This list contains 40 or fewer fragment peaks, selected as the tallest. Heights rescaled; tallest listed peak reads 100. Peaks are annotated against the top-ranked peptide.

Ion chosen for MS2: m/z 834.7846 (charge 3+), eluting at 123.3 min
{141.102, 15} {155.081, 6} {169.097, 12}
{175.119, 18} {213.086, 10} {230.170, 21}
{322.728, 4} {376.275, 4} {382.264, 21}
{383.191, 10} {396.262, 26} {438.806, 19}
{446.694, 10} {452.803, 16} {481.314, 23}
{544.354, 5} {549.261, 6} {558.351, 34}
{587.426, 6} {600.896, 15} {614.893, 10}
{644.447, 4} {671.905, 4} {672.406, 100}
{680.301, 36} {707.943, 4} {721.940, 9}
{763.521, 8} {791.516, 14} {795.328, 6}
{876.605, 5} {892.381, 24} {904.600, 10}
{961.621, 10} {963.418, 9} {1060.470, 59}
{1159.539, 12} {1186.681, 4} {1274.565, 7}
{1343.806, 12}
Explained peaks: {"175.119": "y1 +R", "549.261": "y5", "680.301": "y6 +M", "795.328": "y7 +D", "892.381": "y8 +P", "446.694": "y8^2", "963.418": "y9 +A", "1060.470": "y10 +P", "1159.539": "y11 +V", "1274.565": "y12 +D", "587.426": "b1 +[+229.1629]-K[+229.1629]", "644.447": "b2 +G", "322.728": "b2^2", "791.516": "b3 +F", "396.262": "b3^2", "904.600": "b4 +I", "452.803": "b4^2", "961.621": "b5 +G", "481.314": "b5^2", "558.351": "b7^2 +PG", "614.893": "b8^2 +I", "1343.806": "b9 +D", "672.406": "b9^2", "721.940": "b10^2 +V", "763.521": "a3", "876.605": "a4", "141.102": "int. PA-CO", "155.081": "int. GP", "169.097": "int. PA", "213.086": "int. PD", "383.191": "int. PGID", "230.170": "whole tag"}
Suggested sequence: [+229.1629]-K[+229.1629]GFIGPGIDVPAPDMSTGER
P(correct): 0.99
Modified residues: a TMT 6/10/11-plex tag on the N-terminus and a TMT 6/10/11-plex tag on K1; Mass error: -1.4 ppm; Share of listed intensity explained: 88%; Backbone bonds with an ion: 15 of 19; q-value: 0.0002; Organism: Mus musculus; Neutral mass: 2501.332 Da

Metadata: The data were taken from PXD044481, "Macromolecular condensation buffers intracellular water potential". The specimen is from Mus musculus. Sample details: material: primary lung fibroblasts; tmt channels: control, hypoosmotic, hyperosmotic, low temperature, high temperature (duplicates) mixed in one run. Proteolysis was carried out with trypsin. Fragment spectra were generated by HCD and measured on Q Exactive.